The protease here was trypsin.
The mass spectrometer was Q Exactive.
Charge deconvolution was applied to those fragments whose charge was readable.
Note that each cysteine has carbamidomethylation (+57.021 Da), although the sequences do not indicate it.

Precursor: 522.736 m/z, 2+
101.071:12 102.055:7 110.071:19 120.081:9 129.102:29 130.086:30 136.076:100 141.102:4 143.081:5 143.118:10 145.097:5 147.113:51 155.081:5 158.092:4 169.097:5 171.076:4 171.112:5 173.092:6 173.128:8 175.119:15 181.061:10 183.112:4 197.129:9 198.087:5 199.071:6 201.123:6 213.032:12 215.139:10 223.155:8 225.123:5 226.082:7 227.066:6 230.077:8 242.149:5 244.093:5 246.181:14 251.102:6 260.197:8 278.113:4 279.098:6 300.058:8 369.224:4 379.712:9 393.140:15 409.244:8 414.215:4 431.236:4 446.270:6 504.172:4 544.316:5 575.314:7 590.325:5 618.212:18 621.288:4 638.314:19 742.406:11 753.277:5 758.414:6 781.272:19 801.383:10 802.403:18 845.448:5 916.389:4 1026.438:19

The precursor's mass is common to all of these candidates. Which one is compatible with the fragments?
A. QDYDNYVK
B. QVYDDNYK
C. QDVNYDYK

QDYDNYVK, labeled A.

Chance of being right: 99%
Marked peaks: 101.07 = a1, 129.10 = y1-H2O, 130.09 = y1-NH3, 136.08 = Imm-Y, 147.11 = y1, 226.08 = b2-H2O, 227.07 = b2-NH3, 230.08 = int. DN, 244.09 = b2, 246.18 = y2, 251.10 = int. DY-CO, 278.11 = int. NY, 279.10 = int. DY, 393.14 = int. YDN, 409.24 = y3, 504.17 = b4-H2O, 618.21 = b5-H2O, 621.29 = y5-NH3, 638.31 = y5, 781.27 = b6-H2O, 801.38 = y6